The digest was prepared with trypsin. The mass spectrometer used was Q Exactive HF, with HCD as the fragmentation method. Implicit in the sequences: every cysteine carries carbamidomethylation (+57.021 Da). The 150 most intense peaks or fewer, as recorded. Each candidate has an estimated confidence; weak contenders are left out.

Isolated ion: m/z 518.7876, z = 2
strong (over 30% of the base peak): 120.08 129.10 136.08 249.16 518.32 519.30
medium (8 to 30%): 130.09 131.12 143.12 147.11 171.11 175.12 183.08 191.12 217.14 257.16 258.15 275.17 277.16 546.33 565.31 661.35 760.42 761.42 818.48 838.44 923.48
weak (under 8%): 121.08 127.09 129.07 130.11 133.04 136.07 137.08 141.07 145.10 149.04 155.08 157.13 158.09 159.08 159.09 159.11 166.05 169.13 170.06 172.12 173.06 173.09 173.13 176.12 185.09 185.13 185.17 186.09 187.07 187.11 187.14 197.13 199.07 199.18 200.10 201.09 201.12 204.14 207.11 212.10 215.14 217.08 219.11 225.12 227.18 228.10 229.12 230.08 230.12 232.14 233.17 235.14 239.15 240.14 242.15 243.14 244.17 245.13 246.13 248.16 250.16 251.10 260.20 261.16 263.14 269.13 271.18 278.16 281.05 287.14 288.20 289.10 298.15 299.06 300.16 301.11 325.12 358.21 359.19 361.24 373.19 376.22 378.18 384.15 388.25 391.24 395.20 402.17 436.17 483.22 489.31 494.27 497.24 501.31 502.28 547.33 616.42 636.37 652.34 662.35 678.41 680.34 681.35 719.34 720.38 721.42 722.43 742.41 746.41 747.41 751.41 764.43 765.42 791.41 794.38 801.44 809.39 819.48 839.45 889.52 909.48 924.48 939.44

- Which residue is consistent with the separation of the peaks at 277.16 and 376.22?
  The gap amounts to 99.06; the matching residue is valine (V) at residue mass 99.07.

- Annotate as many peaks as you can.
  147.11 y1 +K | 260.20 y2 +L | 361.24 y3 +T | 489.31 y5 +GA | 546.33 y6 +G | 661.35 y7 +D | 760.42 y8 +V | 923.48 y9 +Y | 277.16 b2 +IY | 376.22 b3 +V | 129.10 y1-H2O | 130.09 y1-NH3 | 742.41 y8-H2O | 358.21 b3-H2O | 249.16 a2 | 186.09 internal GGA | 212.10 internal GAT-H2O | 230.08 internal DGG | 230.12 internal GAT | 287.14 internal GGAT | 301.11 internal DGGA | 136.08 immonium Y | 130.11 y1-H2O iso1 | 137.08 immonium Y iso1 | 250.16 a2 iso1 | 278.16 b2 iso1 | 547.33 y6 iso1 | 662.35 y7 iso1 | 761.42 y8 iso1

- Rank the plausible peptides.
  IYVDGGATLK
Confidence: 99%

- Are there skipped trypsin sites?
  No.

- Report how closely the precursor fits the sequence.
  By calculation the m/z is 518.7873, which means an error of +0.6 ppm.

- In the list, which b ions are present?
  b2 and b3.

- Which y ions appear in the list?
  y1, y2, y3, y5, y6, y7, y8 and y9.